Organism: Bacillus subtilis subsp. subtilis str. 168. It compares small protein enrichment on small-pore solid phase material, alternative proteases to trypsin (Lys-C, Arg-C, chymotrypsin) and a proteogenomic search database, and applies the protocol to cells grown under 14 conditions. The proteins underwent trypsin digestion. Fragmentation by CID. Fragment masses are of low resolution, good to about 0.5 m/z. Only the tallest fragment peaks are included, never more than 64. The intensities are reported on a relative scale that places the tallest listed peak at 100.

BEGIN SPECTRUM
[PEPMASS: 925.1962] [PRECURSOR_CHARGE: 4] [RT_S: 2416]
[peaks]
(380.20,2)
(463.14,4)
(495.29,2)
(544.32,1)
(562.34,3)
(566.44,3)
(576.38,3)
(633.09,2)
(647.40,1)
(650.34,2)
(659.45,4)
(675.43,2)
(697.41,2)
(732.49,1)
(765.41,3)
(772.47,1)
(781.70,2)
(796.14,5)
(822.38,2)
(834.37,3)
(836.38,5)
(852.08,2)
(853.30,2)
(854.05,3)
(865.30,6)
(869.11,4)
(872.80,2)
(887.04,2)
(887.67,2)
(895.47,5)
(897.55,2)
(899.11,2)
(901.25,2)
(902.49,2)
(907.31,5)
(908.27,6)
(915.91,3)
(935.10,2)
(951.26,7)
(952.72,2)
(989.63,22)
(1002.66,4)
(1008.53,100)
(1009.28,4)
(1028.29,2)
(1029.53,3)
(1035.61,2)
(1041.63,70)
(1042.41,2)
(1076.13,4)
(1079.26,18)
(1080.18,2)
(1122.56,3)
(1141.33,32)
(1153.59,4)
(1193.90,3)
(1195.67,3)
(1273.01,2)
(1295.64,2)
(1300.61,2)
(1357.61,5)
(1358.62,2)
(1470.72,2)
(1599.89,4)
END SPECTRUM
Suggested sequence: IYGEIVGYGSTGDAYHITAPAQDGEGGARAMQEAIK at M+1 (confidence 0.80) or IYGEIVGYGSTGDAYHITAPAQ(deam)DGEGGARAMQEAIK (confidence 0.05)
Protein match: 3-oxoacyl-[acyl-carrier-protein] synthase 2 (fabF, O34340)
Position in protein: 253-288
Species: Bacillus subtilis
Annotation for the first candidate: 1008.53 -> y30³⁺; 1041.63 -> y31³⁺; 1141.33 -> y34³⁺; 1079.26 -> y32³⁺; 951.26 -> y19²⁺; 895.47 -> b8; 659.45 -> y13²⁺; 463.14 -> b4; 1076.13 -> y21²⁺; 566.44 -> y11²⁺; 1122.56 -> b11-H2O; 576.38 -> b5; 899.11 -> b17²⁺; 1300.61 -> y13-NH3; 675.43 -> b6